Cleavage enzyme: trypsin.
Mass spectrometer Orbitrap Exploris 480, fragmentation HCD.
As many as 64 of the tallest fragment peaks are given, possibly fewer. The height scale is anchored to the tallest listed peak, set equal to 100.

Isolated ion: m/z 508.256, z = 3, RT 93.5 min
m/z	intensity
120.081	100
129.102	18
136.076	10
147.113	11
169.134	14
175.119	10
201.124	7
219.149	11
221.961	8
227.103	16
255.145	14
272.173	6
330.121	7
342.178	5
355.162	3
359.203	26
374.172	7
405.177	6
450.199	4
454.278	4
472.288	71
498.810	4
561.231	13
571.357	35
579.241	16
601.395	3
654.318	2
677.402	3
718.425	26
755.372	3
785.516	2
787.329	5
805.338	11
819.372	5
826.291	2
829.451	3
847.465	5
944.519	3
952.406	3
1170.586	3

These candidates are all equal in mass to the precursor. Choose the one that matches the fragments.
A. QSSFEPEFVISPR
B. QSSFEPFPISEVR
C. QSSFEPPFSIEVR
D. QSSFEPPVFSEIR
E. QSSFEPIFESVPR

A
Matched b and y ions stand at 12 for A, 5 for B, 5 for C, 5 for D and 6 for E.

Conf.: 99%
Ions assigned: imm. F 120.081 | y_1 175.119 | internal IS 201.124 | internal EP 227.103 | y_2-NH3 255.145 | y_2 272.173 | y_3-NH3 342.178 | y_3 359.203 | internal FEP 374.172 | b_4 450.199 | y_4-H2O 454.278 | y_4 472.288 | b_5-H2O 561.231 | y_5 571.357 | b_5 579.241 | y_6 718.425 | b_7-H2O 787.329 | b_7 805.338 | y_7-H2O 829.451 | y_7 847.465 | y_8 944.519 | b_8 952.406